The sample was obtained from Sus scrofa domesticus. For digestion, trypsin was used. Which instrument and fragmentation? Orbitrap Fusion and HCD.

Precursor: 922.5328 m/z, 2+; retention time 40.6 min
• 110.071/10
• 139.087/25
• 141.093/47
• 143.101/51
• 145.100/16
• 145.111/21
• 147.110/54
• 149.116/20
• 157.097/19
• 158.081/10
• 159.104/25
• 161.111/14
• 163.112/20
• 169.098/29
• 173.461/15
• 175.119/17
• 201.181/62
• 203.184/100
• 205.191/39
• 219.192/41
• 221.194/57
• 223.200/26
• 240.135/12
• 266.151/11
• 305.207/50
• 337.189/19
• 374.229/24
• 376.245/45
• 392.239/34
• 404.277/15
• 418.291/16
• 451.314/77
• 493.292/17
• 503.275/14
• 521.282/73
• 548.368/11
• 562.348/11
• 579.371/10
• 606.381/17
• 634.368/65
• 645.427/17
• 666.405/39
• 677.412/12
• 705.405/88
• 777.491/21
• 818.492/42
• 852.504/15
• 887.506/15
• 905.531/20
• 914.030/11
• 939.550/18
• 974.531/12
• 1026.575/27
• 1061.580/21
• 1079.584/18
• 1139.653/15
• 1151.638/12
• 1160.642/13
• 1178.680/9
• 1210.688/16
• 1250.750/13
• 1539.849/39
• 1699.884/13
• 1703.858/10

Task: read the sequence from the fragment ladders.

The 2+ precursor ion, m/z 922.5328, has neutral mass 1843.051 Da.

y series, read from the C-terminus, beginning at water plus a proton (19.018):
y1 451.314: +432.296 = K(+304.21)
y2 579.371: +128.057 = Q
y3 666.405: +87.034 = S
y(n) 852.504: +186.099 = possibly W, or S + V (order not shown)
y(n) 939.550: +87.046 = S
y(n) 1026.575: +87.025 = S
y(n) 1139.653: +113.078 = L/I
y(n) 1210.688: +71.035 = A
Mass difference, last y ion to MH+: 633.37 = residues left unassigned

The b series goes from the N-terminus, and its starting value is a proton (1.007):
b1 392.239: +391.232 = S with the terminal +304.21
b2 521.282: +129.043 = E
b3 634.368: +113.086 = L/I
b4 705.405: +71.037 = A
b5 818.492: +113.087 = L/I
b6 905.531: +87.039 = S
b8 1079.584: +174.053 = maybe S + S

Between the cleavages of b 1079.584 and y 852.504, by the precursor mass: 87.02 = S
Between the cleavages of b 1079.584 and y 666.405, by the precursor mass: 99.08 = V

The match is the peptide [iTRAQ8plex]-SELALSSSVSQK[iTRAQ8plex]. Its calculated mass is 1843.051 Da. Caveat: nothing in these steps tells L from I.

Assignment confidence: 99%
Peaks accounted for:
- 392.239: b1
- 451.314: y1
- 493.292: a2
- 503.275: b2-H2O
- 521.282: b2
- 562.348: y2-NH3
- 579.371: y2
- 606.381: a3
- 634.368: b3
- 666.405: y3
- 677.412: a4
- 705.405: b4
- 818.492: b5
- 852.504: y5
- 887.506: b6-H2O
- 905.531: b6
- 914.030: prec-NH3²⁺
- 939.550: y6
- 974.531: b7-H2O
- 1026.575: y7
- 1061.580: b8-H2O
- 1079.584: b8
- 1139.653: y8
- 1160.642: b9-H2O
- 1178.680: b9
- 1210.688: y9